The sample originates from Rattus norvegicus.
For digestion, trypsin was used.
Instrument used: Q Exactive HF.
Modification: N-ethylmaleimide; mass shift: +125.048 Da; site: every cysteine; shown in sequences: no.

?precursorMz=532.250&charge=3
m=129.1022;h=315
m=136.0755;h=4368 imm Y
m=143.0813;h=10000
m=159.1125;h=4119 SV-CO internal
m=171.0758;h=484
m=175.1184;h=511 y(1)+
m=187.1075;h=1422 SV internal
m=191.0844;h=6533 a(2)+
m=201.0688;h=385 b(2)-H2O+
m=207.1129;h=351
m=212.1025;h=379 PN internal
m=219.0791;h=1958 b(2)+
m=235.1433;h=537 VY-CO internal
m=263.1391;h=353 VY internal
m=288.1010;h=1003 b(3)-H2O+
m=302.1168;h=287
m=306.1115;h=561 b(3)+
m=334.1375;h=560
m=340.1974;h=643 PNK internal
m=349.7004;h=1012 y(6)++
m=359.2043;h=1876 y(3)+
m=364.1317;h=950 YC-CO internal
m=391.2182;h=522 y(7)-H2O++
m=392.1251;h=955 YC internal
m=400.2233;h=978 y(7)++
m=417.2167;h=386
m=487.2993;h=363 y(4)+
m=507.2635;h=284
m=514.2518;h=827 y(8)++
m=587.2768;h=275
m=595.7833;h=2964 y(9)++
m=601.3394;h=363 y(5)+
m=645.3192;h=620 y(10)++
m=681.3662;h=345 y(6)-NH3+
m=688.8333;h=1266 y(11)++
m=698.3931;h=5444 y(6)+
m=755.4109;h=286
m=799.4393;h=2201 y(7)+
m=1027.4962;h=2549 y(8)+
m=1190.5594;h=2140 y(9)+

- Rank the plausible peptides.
  SMSVYCTPNKPSR [0.99]